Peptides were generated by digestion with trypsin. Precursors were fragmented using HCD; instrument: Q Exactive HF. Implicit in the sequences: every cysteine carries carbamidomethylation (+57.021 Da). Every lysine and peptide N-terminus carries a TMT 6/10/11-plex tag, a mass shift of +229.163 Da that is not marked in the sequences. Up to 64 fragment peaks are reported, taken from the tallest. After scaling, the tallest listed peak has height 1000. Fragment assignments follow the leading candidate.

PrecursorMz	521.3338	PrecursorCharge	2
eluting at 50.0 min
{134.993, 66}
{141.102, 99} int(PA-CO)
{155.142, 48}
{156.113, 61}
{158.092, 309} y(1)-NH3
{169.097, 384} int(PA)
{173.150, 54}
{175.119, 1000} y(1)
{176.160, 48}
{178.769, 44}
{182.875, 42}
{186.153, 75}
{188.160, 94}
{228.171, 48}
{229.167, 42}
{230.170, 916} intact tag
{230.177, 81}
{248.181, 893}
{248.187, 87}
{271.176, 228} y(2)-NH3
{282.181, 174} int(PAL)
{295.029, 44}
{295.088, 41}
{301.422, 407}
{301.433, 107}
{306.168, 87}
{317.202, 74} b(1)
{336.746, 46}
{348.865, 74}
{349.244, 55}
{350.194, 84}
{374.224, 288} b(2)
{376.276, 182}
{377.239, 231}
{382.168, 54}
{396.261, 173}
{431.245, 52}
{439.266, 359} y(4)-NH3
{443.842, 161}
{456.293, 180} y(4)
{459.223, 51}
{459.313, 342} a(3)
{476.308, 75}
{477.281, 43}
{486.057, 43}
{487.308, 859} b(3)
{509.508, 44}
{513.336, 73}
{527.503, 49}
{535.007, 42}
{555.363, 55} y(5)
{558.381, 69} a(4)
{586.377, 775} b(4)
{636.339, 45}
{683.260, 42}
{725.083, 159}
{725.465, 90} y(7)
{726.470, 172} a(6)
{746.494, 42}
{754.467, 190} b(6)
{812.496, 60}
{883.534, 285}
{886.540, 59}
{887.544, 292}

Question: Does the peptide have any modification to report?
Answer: No, there is none to report.

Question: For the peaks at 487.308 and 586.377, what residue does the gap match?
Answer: The separation is 99.069, consistent with valine (V) at residue mass 99.068.

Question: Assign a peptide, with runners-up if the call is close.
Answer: SGIVPALR
Estimated confidence: 99%